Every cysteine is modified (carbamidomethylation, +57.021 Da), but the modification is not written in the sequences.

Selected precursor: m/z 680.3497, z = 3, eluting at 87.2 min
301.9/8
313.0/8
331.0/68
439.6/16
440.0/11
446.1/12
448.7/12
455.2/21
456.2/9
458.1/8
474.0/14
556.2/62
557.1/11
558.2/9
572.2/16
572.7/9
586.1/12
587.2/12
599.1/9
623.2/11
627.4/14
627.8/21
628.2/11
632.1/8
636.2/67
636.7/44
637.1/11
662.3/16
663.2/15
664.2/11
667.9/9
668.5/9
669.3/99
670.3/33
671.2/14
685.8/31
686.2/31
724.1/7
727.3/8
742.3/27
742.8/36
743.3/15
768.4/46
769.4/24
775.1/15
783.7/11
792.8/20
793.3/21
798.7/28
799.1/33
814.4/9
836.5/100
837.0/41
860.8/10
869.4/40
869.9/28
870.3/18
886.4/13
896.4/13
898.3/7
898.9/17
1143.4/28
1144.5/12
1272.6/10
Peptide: DWGDLVKDDVQVITPNPK - 99%
Mods: none
Theoretical neutral mass: 2038.0371 Da
Precursor mass error: -4.8 ppm
Share of listed intensity explained: 54%
Bonds covered: 11 of 17
Neutral mass: 2038.027 Da
Stretches of unproven order: D1-W2, G3-D4, D8-V10, P15-N16, P17-K18
Peak annotations: 301.9 b2; 331.0 a3; 448.7 y8^2; 455.2 y4; 474.0 b4; 556.2 y5; 557.1 y5 M+1; 572.2 b10^2; 587.2 b5; 627.4 b11-H2O^2; 636.2 b11^2; 669.3 y6; 670.3 y6 M+1; 685.8 b12^2; 686.2 b6; 727.3 y13^2; 742.8 b13^2; 768.4 y7; 769.4 y7 M+1; 783.7 y14^2 or b14-H2O^2; 793.3 b14^2; 814.4 b7; 869.4 y16^2; 896.4 y8; 898.9 b16^2; 1143.4 b10; 1144.5 b10 M+1

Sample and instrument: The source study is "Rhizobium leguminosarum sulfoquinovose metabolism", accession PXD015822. The biological material was derived from Rhizobium cf. leguminosarum. The sample: material: whole cell lysate; treatment: sulfoquinovose. The protease here was trypsin. The instrument was LTQ Orbitrap Elite, and the fragmentation method was CID. Fragments were measured at unit resolution, so match them within 0.5 m/z.